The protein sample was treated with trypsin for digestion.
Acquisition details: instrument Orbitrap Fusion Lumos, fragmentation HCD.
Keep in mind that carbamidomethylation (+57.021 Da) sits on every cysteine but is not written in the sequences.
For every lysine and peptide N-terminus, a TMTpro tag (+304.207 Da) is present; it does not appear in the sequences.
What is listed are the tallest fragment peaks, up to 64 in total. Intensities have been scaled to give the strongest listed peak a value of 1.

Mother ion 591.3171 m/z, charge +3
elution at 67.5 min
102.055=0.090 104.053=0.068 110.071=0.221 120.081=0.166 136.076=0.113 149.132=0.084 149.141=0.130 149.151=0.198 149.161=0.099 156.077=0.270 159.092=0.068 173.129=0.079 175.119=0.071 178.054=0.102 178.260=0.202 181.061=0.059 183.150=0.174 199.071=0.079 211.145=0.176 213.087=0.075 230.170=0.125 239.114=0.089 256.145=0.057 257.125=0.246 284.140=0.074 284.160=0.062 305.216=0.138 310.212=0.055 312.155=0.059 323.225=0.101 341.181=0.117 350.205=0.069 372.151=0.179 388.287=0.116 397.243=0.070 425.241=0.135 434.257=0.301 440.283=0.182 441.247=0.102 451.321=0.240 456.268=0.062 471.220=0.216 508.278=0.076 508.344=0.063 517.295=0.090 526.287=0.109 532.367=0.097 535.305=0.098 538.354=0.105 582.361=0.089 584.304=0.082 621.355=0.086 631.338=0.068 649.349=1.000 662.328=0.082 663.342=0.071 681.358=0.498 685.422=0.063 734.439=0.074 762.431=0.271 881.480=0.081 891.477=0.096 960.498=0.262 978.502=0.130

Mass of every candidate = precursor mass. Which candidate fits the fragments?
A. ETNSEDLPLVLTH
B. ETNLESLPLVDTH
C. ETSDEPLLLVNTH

B fits best. Series b and y, matched ions: 6 for A, 14 for B and 4 for C.

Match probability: 99%
Peak assignments:
156.077: y1 +H
257.125: y2 +T
372.151: y3 +D
471.220: y4 +V
584.304: y5 +L
681.358: y6 +P
341.181: y6^2
881.480: y8 +SL
434.257: b1 +E
535.305: b2 +T
649.349: b3 +N
762.431: b4 +L
891.477: b5 +E
978.502: b6 +S
239.114: y2-H2O
663.342: y6-H2O
517.295: b2-H2O
631.338: b3-H2O
960.498: b6-H2O
621.355: a3
734.439: a4
183.150: internal LP-CO
211.145: internal LP
310.212: internal PLV
425.241: internal PLVD
526.287: internal PLVDT
102.055: imm E
110.071: imm H
305.216: intact tag